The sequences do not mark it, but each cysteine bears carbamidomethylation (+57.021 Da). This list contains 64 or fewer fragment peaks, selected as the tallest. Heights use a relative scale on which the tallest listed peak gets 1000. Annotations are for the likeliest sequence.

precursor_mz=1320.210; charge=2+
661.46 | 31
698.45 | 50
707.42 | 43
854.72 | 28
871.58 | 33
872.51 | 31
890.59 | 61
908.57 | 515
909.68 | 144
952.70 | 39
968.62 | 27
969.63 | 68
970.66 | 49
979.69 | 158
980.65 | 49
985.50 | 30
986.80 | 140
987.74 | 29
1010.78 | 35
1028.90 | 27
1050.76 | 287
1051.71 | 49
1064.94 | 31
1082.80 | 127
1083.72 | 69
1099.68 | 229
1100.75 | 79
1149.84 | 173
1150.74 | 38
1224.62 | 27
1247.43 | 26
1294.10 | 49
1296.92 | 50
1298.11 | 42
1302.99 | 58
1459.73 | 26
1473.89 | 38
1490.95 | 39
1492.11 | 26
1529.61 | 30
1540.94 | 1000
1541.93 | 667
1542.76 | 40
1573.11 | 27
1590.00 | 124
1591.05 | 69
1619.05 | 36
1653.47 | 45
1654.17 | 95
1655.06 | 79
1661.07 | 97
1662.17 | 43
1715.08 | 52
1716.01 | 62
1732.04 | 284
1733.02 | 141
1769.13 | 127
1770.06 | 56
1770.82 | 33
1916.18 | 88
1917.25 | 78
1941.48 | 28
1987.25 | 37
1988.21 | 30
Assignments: 698.45 y6, 908.57 y8, 979.69 y9, 1050.76 y10, 1149.84 y11, 1296.92 y12, 1540.94 y14, 1654.17 y15, 1769.13 y16, 1916.18 y17, 1987.25 y18, 871.58 b9, 986.80 b10, 1099.68 b11, 1490.95 b14, 1590.00 b15, 1661.07 b16, 1732.04 b17, 890.59 y8-H2O, 854.72 b9-NH3, 968.62 b10-H2O, 969.63 b10-NH3, 1082.80 b11-NH3, 1473.89 b14-NH3, 1573.11 b15-NH3, 1715.08 b17-NH3, 909.68 y8 13C, 970.66 b10-NH3 13C, 980.65 y9 13C, 987.74 b10 13C, 1051.71 y10 13C, 1083.72 b11-NH3 13C, 1100.75 b11 13C, 1150.74 y11 13C, 1298.11 y12 13C, 1492.11 b14 13C, 1541.93 y14 13C, 1591.05 b15 13C, 1655.06 y15 13C, 1662.17 b16 13C, 1716.01 b17-NH3 13C, 1733.02 b17 13C, 1770.06 y16 13C, 1917.25 y17 13C, 1988.21 y18 13C
Putative peptide: GLAILANAFDIPFFVAAPLSTFDTK 0.90
Modified residues: none | Molecular formula: C127H191N27O34 | Monoisotopic mass: 2638.4047 Da | Intensity explained: 90% | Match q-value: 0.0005 | Protein: Methylthioribose-1-phosphate isomerase (mtnA, O31662) | Organism: Bacillus subtilis | Peptide ends: one end was not made by the enzyme | Residues the ladder does not order: G1-N7, P12-F13, P18-L19, S20-K25

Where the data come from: The sample comes from Bacillus subtilis subsp. subtilis str. 168. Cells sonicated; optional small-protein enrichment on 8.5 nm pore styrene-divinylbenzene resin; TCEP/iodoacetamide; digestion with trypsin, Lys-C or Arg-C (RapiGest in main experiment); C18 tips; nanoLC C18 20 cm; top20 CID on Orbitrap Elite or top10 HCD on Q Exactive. The sample: strain: 168 trp+; material: cells (intracellular proteins); extract: Lys-C digest; method: LTQ Orbitrap Elite, CID. Digestion: trypsin. Fragmentation technique: CID. Fragment masses are of low resolution, good to about 0.5 m/z.